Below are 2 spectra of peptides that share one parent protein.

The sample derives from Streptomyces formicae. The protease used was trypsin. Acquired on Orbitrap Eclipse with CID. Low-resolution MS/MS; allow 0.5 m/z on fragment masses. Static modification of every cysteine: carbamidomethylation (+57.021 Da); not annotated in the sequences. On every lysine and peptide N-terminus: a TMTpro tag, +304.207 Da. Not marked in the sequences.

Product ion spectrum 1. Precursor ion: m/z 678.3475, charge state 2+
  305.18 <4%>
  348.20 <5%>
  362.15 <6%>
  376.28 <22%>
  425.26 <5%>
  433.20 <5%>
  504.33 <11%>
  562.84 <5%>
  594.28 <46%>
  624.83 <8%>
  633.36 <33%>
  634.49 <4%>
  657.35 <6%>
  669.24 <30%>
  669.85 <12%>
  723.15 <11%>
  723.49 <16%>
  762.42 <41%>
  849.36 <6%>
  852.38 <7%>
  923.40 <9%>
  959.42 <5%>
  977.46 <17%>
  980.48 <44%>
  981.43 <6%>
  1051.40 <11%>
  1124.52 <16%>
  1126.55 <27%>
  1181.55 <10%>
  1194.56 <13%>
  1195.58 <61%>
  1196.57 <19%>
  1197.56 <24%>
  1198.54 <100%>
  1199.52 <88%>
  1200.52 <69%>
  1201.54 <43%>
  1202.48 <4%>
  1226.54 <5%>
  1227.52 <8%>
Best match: AGAEESQFGR (0.99)
Peaks accounted for:
* 348.20 = a1+
* 376.28 = b1+
* 433.20 = b2+
* 504.33 = b3+
* 594.28 = y5+
* 633.36 = b4+
* 634.49 = b4+ isotope
* 669.24 = precursor-H2O++
* 723.49 = y6+
* 762.42 = b5+
* 849.36 = b6+
* 852.38 = y7+
* 923.40 = y8+
* 959.42 = b7-H2O+
* 977.46 = b7+
* 980.48 = y9+
* 981.43 = y9+ isotope
* 1124.52 = b8+
* 1181.55 = b9+

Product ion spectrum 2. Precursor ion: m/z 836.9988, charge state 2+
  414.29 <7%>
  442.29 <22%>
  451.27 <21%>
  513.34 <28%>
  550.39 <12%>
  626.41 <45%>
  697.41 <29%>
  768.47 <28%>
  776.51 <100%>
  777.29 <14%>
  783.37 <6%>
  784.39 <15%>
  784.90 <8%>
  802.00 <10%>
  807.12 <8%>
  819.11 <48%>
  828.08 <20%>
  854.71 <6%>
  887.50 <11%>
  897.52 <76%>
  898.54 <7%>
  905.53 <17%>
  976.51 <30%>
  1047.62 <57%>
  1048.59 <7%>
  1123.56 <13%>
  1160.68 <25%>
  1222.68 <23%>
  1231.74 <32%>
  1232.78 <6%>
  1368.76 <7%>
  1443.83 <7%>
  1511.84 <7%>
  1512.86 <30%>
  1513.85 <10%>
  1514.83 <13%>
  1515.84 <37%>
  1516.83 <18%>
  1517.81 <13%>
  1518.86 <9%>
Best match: HAIAAEPEVK (0.99)
Peaks accounted for:
* 414.29 = a1+
* 442.29 = b1+
* 451.27 = y1+
* 513.34 = b2+
* 550.39 = y2+
* 626.41 = b3+
* 697.41 = b4+
* 768.47 = b5+
* 776.51 = y4+
* 828.08 = precursor-H2O++
* 887.50 = y5-H2O+
* 897.52 = b6+
* 898.54 = b6+ isotope
* 905.53 = y5+
* 976.51 = y6+
* 1047.62 = y7+
* 1048.59 = y7+ isotope
* 1123.56 = b8+
* 1160.68 = y8+
* 1222.68 = b9+
* 1231.74 = y9+
* 1232.78 = y9+ isotope

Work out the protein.
Cytochrome bc1 complex Rieske iron-sulfur subunit (KY5_2134c, A0A291Q6B9).

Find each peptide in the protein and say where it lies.
HAIAAEPEVK (133-142), AGAEESQFGR (151-160).

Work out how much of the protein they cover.
Together they cover 20 out of 352 residues (6%).